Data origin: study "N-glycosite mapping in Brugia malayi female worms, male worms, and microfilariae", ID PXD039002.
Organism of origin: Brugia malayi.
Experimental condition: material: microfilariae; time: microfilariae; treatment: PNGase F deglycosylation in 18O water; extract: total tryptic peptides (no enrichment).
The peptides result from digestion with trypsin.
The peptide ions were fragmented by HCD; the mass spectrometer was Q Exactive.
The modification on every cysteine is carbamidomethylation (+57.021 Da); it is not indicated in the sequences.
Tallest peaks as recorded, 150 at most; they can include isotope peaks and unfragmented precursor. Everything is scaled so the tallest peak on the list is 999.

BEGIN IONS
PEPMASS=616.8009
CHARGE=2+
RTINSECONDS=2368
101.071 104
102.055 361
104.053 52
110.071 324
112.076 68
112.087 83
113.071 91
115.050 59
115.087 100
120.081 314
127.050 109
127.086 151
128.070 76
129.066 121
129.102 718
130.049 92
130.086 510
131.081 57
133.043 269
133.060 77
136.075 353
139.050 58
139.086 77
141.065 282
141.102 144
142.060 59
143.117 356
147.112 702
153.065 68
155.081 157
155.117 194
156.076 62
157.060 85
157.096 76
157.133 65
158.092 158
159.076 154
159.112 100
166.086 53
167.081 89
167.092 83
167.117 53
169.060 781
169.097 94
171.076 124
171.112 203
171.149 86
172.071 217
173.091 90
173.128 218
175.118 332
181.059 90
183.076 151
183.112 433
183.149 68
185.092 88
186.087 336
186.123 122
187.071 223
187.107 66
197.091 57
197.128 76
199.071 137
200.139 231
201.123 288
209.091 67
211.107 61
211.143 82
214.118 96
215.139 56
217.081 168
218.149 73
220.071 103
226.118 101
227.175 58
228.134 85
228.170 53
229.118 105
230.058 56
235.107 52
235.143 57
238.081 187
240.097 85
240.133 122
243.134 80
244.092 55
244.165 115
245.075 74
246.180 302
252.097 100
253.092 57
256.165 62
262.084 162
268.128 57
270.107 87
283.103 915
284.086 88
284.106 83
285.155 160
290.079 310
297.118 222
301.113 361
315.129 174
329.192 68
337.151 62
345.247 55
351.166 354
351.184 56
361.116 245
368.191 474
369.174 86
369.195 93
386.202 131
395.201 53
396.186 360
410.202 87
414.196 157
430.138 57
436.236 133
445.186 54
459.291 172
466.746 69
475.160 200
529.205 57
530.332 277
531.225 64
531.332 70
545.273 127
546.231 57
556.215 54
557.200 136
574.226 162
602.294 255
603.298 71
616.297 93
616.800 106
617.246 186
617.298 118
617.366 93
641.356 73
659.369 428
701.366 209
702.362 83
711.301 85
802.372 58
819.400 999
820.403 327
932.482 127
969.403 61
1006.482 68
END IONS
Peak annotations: y1 +K = 147.112; y2 +V = 246.180; y3 +V = 345.247; y4 +N = 459.291; y5 +A = 530.332; y6 +E = 659.369; y7 +C = 819.400; y7^2 = 410.202; y8 +I = 932.482; y8^2 = 466.746; b2 +EG = 187.071; b3 +N = 301.113; b4 +I = 414.196; b5 +C = 574.226; y1-H2O = 129.102; y1-NH3 = 130.086; y2-H2O = 228.170; y6-H2O = 641.356; y7-NH3 = 802.372; b2-H2O = 169.060; b3-H2O = 283.103; b3-NH3 = 284.086; b4-H2O = 396.186; b5-H2O = 556.215; b5-NH3 = 557.200; b9-H2O = 969.403; a1 = 102.055; a2 = 159.076; a4 = 386.202; a5 = 546.231; precursor^2 = 616.800; internal GNI = 285.155; internal EAN-H2O = 297.118; internal EAN = 315.129; internal CEA = 361.116; internal GNIC = 445.186; internal CEAN = 475.160; immonium C(cam) = 133.043; b3-H2O 13C = 284.106; y5 13C = 531.332; precursor^2 13C = 617.298; y7 13C = 820.403
Sequences that fit: {"EGNICEANVVK": "99%"}
Calculated monoisotopic mass: 1231.5867 Da; Precursor error: +0.5 ppm; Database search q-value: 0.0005; Neutral mass: 1231.587 Da